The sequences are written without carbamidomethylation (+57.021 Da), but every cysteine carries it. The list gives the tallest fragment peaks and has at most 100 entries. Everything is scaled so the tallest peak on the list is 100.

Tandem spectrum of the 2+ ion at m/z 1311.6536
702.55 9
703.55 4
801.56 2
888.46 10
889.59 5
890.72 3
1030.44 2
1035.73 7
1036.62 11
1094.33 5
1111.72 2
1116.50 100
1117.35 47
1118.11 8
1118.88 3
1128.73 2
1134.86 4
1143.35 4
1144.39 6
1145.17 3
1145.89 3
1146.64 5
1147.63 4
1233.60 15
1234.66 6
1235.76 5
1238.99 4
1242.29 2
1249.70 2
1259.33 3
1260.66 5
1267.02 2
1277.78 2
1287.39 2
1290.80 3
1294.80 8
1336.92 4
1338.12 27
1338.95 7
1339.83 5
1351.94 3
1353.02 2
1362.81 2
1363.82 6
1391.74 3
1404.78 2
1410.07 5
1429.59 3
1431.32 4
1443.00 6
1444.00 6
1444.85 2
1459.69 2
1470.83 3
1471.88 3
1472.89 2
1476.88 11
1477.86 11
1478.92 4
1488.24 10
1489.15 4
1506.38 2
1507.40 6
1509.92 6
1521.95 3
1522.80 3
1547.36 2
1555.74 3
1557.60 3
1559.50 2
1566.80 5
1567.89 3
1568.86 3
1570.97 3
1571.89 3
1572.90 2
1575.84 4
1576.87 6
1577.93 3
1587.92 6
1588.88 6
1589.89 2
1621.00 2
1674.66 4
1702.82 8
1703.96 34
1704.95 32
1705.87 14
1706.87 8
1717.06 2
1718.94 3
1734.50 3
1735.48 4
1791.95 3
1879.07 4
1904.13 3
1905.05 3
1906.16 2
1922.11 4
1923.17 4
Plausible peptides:
* ASGIVTSESSQVNNNVFSVNAEQLK (very likely)
Modifications: none | Formula: C110H180N32O42 | Precursor error: -0.2 ppm | Matched intensity: 24% | Bonds covered: 9 of 24 | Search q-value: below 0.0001 | Species: Eubacterium limosum | Precursor neutral mass: 2621.293 Da | Order not shown by the fragments: A1-S10, N20-K25
Annotated peaks:
1703.96 → y15
1704.95 → y15 isotope
1477.86 → y13 isotope
1476.88 → y13
888.46 → y8
702.55 → y6
1035.73 → y9
1588.88 → b16 isotope
1587.92 → b16
889.59 → y8 isotope
1146.64 → b12
1260.66 → b13
703.55 → y6 isotope
1134.86 → y10
1575.84 → y14
1470.83 → b15-18
801.56 → y7
1362.81 → y12
1128.73 → b12-18

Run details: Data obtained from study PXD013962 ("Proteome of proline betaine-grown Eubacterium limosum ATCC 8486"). The material is from Eubacterium limosum. Experimental condition: strain: ATCC 8486; material: cells; medium: defined medium with 50 mM proline betaine; treatment: growth substrate proline betaine. Proteolysis was carried out with trypsin. Spectrometer: Orbitrap Fusion. Fragment m/z values are accurate only to about 0.5.